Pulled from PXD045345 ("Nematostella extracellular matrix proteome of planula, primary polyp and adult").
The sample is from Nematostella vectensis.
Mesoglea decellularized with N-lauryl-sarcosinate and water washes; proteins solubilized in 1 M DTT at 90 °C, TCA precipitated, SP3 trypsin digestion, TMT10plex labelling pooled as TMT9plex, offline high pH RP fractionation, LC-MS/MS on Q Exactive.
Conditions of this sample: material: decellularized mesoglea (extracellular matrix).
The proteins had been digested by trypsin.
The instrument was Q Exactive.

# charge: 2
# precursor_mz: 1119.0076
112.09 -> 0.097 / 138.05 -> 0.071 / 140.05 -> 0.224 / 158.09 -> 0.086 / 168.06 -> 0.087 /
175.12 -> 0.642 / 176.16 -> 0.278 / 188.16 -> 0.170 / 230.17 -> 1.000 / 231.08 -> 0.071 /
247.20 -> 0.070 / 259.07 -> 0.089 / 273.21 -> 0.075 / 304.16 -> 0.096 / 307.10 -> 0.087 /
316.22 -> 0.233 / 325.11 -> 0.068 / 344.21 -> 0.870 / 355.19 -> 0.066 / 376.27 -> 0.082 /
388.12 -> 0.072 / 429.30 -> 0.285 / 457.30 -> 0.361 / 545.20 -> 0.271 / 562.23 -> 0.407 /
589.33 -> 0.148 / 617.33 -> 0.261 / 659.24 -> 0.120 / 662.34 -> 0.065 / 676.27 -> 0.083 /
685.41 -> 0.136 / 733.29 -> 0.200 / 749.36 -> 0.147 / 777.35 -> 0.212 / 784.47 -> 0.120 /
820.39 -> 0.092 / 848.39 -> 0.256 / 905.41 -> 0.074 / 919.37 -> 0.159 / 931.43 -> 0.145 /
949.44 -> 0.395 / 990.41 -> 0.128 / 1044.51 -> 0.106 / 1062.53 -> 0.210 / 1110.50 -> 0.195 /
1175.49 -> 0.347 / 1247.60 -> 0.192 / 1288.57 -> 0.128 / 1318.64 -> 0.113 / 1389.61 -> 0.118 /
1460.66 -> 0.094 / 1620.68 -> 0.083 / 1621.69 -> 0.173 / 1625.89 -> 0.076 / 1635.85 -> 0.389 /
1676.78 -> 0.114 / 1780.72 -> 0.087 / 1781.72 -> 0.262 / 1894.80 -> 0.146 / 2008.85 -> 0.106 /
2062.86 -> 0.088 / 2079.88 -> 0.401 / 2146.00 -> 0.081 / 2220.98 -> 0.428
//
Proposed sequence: no reliable match